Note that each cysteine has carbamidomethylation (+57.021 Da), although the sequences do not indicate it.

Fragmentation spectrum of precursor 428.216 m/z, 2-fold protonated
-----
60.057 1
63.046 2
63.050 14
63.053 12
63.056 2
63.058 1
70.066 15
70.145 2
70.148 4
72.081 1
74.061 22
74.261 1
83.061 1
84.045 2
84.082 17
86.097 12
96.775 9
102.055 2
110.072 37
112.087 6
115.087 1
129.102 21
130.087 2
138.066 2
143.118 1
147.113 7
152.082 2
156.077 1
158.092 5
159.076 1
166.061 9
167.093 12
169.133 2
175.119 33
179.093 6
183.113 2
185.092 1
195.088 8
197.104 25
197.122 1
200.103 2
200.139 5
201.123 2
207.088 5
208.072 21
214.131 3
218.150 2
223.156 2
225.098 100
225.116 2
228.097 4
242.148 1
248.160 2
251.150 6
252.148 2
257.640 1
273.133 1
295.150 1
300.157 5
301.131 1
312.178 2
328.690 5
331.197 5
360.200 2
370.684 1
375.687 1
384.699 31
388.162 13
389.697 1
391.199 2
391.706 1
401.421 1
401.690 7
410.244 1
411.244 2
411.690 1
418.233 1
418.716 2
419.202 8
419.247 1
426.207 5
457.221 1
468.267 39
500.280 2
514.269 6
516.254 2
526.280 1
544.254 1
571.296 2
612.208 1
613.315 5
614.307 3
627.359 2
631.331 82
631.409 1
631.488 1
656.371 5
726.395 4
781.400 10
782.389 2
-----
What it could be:
1) SHYGVHR | very strong
Modified residues: none | Matched intensity: 53% | Backbone bonds with an ion: 6 of 6 | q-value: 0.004 | Stretches of unproven order: none
Ion assignments: 225.10 (b2), 631.33 (y5), 468.27 (y4), 110.07 (imm. H), 175.12 (y1), 384.70 (y6++), 197.10 (a2), 388.16 (b3), 112.09 (imm. R-NH3), 158.09 (y1-NH3), 207.09 (b2-H2O), 614.31 (y5-NH3), 411.24 (y3), 312.18 (y2), 516.25 (a5), 72.08 (imm. V), 273.13 (HY-CO internal), 301.13 (HY internal), 295.15 (y2-NH3), 457.22 (HYGV internal), 544.25 (b5)

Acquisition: Proteins were cut into peptides with trypsin. How were the spectra acquired? On Q Exactive, using HCD.